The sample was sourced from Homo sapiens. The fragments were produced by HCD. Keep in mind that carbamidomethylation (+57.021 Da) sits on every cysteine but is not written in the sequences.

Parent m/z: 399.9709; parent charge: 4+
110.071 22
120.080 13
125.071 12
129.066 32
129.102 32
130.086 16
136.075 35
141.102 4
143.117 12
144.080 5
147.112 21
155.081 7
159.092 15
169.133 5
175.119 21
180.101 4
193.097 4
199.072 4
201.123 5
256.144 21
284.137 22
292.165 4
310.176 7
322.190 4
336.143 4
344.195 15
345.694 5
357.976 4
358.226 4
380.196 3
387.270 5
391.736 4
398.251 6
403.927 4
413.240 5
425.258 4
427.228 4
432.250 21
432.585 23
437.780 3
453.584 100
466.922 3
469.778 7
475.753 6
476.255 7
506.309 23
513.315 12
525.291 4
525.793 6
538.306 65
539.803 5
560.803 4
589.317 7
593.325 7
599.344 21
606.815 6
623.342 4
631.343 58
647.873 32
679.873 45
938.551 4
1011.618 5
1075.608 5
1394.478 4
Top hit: [Acetyl]-PVPWHSVYRSAKK
Probability: 90%
Error: -1.7 ppm; Intensity explained: 48%; From protein: Dynein axonemal heavy chain 3 (DNAH3, Q8TD57); Species: Homo sapiens; Neutral mass: 1595.854 Da; Residues whose order the peaks leave open: P1-V2, S6-K12
Interpreted peaks:
110.071 22 imm(H)
120.080 13 ?
125.071 12 ?
129.066 32 ?
129.102 32 y1-H2O
130.086 16 y1-NH3
136.075 35 imm(Y)
141.102 4 ?
143.117 12 ?
144.080 5 ?
147.112 21 y1
155.081 7 ?
159.092 15 imm(W)
169.133 5 ?
175.119 21 ?
180.101 4 ?
193.097 4 ?
199.072 4 ?
201.123 5 ?
256.144 21 ?
284.137 22 ?
292.165 4 ?
310.176 7 ?
322.190 4 ?
336.143 4 ?
344.195 15 ?
345.694 5 ?
357.976 4 ?
358.226 4 ?
380.196 3 ?
387.270 5 ?
391.736 4 ?
398.251 6 ?
403.927 4 ?
413.240 5 ?
425.258 4 ?
427.228 4 ?
432.250 21 ?
432.585 23 ?
437.780 3 ?
453.584 100 y11³⁺
466.922 3 ?
469.778 7 y8²⁺
475.753 6 ?
476.255 7 ?
506.309 23 ?
513.315 12 ?
525.291 4 ?
525.793 6 ?
538.306 65 y9²⁺
539.803 5 ?
560.803 4 ?
589.317 7 ?
593.325 7 ?
599.344 21 ?
606.815 6 ?
623.342 4 ?
631.343 58 y10²⁺
647.873 32 ?
679.873 45 y11²⁺
938.551 4 y8
1011.618 5 ?
1075.608 5 y9
1394.478 4 ?